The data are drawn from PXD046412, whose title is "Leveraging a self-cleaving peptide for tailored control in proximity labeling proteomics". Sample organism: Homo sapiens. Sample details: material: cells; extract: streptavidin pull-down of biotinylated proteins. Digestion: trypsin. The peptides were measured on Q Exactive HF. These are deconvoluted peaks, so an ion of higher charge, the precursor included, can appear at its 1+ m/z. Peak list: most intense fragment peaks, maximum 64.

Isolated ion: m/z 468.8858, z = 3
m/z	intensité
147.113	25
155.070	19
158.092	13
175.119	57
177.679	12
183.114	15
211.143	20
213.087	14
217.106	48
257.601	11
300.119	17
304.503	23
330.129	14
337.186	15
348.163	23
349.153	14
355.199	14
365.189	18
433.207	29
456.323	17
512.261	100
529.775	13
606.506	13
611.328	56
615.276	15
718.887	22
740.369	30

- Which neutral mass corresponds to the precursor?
  1403.636 Da, obtained as 3 × (m/z − 1.00728).

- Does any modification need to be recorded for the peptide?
  Yep: oxidation to kynurenine on W10.

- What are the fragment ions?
  y1 = 175.119, y2 = 365.189, y3 = 512.261, y4 = 611.328, y5 = 740.369, y1-NH3 = 158.092, y2-NH3 = 348.163, b3-H2O = 300.119, internal EEA = 330.129

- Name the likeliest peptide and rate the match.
  STEEAFEVFW[Trp->Kynurenin]R (probable, 90%)